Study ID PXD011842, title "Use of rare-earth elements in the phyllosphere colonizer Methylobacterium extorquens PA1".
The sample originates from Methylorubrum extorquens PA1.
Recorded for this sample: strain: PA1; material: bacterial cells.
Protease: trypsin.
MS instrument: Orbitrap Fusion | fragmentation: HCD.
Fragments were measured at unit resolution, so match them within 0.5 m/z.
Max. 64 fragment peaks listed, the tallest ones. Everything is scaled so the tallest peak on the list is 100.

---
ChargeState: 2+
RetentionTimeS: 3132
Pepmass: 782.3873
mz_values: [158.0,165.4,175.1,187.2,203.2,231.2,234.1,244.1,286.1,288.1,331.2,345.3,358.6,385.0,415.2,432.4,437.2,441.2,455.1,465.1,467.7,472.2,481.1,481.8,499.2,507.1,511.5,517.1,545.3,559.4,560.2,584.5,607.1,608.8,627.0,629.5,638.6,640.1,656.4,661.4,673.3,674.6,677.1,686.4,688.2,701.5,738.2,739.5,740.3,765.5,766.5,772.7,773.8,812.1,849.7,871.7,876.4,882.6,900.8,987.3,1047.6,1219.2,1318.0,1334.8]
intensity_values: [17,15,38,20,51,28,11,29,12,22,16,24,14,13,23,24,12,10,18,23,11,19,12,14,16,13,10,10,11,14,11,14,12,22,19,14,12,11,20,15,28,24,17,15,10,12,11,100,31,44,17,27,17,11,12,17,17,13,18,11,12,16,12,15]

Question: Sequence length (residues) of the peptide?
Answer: A total of 14 residues.

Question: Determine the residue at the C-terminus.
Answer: Lysine (K)

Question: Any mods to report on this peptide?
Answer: No modification to report.

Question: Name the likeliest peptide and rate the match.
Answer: TEDGNFQVQLSTPK (very strong)

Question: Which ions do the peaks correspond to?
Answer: 244.1: y2 | 345.3: y3 | 432.4: y4 | 545.3: y5 | 673.3: y6 | 772.7: y7 | 900.8: y8 | 1047.6: y9 | 231.2: b2 | 517.1: b5 | 656.4: y6-NH3 | 882.6: y8-H2O | 499.2: b5-H2O | 203.2: a2

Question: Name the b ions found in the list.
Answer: b2 and b5.

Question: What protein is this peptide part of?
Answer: Organic hydroperoxide resistance protein (KEC54_14110, A0AAX3W8M6), residues 23 to 36 (not unique: other genes encoding it, 1).

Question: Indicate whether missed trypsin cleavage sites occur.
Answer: Zero.

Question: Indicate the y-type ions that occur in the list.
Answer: y2, y3, y4, y5, y6, y7, y8 and y9.